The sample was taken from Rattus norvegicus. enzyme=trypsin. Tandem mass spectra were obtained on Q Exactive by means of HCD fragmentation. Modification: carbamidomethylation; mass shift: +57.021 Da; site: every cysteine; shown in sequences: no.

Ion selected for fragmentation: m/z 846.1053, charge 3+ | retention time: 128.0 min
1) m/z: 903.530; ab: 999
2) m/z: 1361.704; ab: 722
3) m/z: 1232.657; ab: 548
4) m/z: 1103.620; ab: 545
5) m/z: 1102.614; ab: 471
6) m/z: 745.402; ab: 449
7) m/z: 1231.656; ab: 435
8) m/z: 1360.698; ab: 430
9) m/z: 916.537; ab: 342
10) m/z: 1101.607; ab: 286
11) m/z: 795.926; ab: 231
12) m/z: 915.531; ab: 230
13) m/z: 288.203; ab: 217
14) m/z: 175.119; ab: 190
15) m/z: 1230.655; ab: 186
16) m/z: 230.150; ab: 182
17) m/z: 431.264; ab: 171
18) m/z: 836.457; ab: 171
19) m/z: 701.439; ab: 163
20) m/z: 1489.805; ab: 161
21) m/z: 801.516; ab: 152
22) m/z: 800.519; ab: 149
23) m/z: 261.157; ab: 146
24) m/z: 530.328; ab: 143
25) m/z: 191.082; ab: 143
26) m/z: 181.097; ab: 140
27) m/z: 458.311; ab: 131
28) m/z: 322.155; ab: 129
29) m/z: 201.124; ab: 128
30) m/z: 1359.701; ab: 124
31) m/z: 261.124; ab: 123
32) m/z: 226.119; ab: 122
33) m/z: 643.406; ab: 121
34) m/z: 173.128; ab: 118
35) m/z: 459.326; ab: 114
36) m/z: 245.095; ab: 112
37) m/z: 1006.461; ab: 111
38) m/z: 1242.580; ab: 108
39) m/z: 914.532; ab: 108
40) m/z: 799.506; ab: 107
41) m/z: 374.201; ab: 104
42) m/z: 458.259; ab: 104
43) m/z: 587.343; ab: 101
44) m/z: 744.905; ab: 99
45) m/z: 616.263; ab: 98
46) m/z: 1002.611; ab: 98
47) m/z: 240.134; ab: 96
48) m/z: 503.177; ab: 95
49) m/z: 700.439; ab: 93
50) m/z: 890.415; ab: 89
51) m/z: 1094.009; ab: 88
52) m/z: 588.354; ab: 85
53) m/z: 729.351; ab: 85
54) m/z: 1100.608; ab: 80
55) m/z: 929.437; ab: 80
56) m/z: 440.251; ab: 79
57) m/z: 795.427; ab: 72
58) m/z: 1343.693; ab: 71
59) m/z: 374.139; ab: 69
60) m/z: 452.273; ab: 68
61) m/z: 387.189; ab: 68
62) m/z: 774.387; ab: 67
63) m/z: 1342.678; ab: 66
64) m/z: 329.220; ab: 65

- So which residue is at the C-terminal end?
  The residue is lysine (K).

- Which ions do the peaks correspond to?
  y2 +NK (261.16), y4 +GI (431.26), y5 +V (530.33), y6 +I (643.41), y8 +PY (903.53), y8^2 (452.27), y9 +V (1002.61), b2 +M(ox)P (245.10), b3 +E (374.14), b4 +E (503.18), b5 +I (616.26), b6 +L (729.35), b8 +AE (929.44), y14-18^2 (795.43), y14-17^2 (795.93), b2-64 (181.10)

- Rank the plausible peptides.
  - M(ox)PEEILAEKDFNTVPYIVGINK (near certain, 99%)

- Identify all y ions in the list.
  y2, y4, y5, y6, y8 and y9.